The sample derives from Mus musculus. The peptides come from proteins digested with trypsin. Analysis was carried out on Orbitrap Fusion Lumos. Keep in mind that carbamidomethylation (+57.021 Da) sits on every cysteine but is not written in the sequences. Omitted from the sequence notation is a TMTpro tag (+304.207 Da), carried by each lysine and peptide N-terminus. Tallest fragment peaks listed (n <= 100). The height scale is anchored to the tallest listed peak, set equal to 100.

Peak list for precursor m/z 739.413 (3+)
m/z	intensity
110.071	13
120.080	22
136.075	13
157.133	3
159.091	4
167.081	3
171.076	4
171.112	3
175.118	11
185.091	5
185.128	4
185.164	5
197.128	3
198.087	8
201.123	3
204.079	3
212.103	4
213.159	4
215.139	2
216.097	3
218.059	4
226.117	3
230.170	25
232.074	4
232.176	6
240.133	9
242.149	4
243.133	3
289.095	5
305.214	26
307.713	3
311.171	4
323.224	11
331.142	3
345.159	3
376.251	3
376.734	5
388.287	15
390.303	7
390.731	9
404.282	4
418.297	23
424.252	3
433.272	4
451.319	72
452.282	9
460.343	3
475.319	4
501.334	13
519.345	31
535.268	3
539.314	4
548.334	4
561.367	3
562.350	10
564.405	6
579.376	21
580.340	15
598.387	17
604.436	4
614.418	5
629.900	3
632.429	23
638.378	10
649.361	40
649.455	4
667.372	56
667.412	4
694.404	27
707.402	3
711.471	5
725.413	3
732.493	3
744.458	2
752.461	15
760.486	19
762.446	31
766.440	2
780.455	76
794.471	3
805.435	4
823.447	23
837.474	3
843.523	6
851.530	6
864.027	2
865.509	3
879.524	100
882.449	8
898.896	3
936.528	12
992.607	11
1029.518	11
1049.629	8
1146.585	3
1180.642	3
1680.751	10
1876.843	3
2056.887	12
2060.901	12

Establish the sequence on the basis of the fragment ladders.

A neutral mass of 2215.217 Da follows from the precursor at m/z 739.413 with charge 3+.

The y ladder begins at 19.018 (water plus a proton) and is read from the C-terminus:
y1 451.319: +432.301 = K(+304.21)
y2 579.376: +128.057 = Q
y3 694.404: +115.028 = D
y4 823.447: +129.043 = E
y5 936.528: +113.081 = L/I
Delta (MH+ - last y): 1279.70 = an unresolved gap

b series, reading in from the N-terminus, initial value a proton (1.007):
b1 452.282: +451.275 = F with the terminal +304.21
b2 580.340: +128.058 = Q
b3 667.372: +87.032 = S
b4 780.455: +113.083 = L/I
b5 879.524: +99.069 = V
b6 992.607: +113.083 = L/I
b7 1049.629: +57.022 = G

Across the two ladders, b 1049.629 to the complement of y 936.528: 231.07 = a gap (could be A + C(+57.02), in either order)

So far the sequence reads FQSLVLG[231.07 Da]LEDQK, with masses in place of the unread parts. L = Leu or Ile.

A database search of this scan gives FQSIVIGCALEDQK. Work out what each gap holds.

231.07 Da is C[Carbamidomethyl]A, whose residues add up to 231.068.
Peptide mass: 2215.217 Da (calculated).

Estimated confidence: very high, 99%
Labelled peaks: imm F = 120.080, internal-AL-CO = 157.133, internal-IG = 171.112, internal-AL = 185.128, internal-IV-CO = 185.164, internal-QS-H2O = 198.087, internal-SI = 201.123, internal-CA-CO = 204.079, internal-IV = 213.159, internal-LE-CO = 215.139, internal-QS = 216.097, internal-GC = 218.059, internal-CA = 232.074, internal-LE = 243.133, internal-GCA = 289.095, tag ion = 305.214, internal-IGC = 331.142, internal-CAL = 345.159, y1 = 451.319, b1 = 452.282, y2-H2O = 561.367, y2-NH3 = 562.350, y2 = 579.376, b2 = 580.340, b3-H2O = 649.361, b3 = 667.372, y3 = 694.404, a4 = 752.461, b4-H2O = 762.446, b4 = 780.455, y4-H2O = 805.435, y4 = 823.447, a5 = 851.530, b5 = 879.524, y5 = 936.528, b6 = 992.607, b7 = 1049.629